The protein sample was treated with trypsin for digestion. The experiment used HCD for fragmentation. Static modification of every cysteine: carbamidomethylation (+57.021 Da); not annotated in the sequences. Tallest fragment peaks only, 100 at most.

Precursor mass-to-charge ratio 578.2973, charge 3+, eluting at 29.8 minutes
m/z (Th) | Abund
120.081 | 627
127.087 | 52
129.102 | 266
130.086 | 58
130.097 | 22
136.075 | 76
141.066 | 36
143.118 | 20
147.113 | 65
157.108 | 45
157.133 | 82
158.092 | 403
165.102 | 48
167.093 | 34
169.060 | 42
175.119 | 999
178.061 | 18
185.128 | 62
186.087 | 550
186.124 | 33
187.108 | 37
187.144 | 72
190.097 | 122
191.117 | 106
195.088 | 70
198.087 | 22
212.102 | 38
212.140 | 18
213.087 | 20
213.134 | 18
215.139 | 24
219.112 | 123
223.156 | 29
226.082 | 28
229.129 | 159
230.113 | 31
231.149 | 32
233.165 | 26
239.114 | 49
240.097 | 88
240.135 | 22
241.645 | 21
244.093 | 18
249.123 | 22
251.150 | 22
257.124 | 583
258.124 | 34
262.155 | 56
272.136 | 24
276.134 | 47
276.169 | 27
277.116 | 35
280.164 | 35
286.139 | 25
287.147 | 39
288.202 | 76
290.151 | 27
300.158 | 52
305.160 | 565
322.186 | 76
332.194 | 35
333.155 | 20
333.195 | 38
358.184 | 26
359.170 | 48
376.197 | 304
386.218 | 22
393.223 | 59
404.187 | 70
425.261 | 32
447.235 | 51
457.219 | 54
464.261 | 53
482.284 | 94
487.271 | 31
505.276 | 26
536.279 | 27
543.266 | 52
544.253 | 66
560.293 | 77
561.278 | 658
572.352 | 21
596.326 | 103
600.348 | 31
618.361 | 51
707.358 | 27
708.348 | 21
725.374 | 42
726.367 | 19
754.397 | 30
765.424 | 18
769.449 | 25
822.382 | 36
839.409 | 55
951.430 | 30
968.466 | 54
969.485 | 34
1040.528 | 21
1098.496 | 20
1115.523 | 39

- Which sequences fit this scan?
  KFQTLFENENGHIR, probability 99%

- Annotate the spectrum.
  120.08	imm. F
157.11	y1-H2O
158.09	y1-NH3
175.12	y1
213.13	y3 2+
241.65	y4 2+
276.17	b2
288.20	y2
290.15	y5-NH3 2+
386.22	b3-H2O
425.26	y3
482.28	y4
487.27	b4-H2O
505.28	b4
596.33	y5
600.35	b5-H2O
618.36	b5
707.36	y6-H2O
708.35	y6-NH3
725.37	y6
765.42	b6
822.38	y7-NH3
839.41	y7
951.43	y8-NH3
1098.50	y9-NH3
1115.52	y9

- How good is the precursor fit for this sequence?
  The calculated m/z equals 578.2970; accordingly, the error equals +0.5 ppm.

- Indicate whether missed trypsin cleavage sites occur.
  The count is 1, after K1.

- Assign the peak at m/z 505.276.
  Peak m/z 505.276 -> b4: the first 4 residues (KFQT), charge 1+.